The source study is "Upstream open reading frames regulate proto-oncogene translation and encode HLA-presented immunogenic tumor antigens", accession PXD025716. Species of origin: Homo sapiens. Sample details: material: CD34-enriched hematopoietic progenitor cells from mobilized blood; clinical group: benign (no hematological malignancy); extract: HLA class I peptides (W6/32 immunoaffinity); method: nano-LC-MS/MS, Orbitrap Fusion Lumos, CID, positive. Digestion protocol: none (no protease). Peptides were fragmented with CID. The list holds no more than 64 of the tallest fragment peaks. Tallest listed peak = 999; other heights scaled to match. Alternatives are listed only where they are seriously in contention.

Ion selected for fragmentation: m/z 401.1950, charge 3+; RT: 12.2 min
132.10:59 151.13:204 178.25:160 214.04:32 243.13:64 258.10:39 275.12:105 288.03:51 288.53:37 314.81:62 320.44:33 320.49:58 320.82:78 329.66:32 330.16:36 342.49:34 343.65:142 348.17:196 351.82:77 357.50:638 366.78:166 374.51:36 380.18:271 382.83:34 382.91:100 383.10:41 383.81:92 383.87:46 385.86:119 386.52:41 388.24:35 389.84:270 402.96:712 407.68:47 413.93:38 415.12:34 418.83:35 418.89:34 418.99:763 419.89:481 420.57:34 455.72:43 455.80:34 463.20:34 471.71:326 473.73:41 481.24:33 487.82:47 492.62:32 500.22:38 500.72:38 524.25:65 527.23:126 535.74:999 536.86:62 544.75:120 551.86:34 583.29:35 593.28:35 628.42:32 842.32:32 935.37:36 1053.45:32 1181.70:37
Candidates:
- HHHHHQQQL (99%)
Modified residues: none | Calculated mass: 1200.5649 Da | Precursor error: -1.5 ppm | Share of listed intensity explained: 26% | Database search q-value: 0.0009 | Species: Homo sapiens | Order not shown by the fragments: none
Fragment ions: 132.10 (y1+), 275.12 (b2+), 343.65 (b5++), 407.68 (b6++), 471.71 (b7++), 535.74 (b8++), 243.13 (y2-NH3+), 455.72 (y7-NH3++), 524.25 (y8-NH3++), 463.20 (b7-NH3++), 1053.45 (b8-NH3+), 527.23 (b8-NH3++)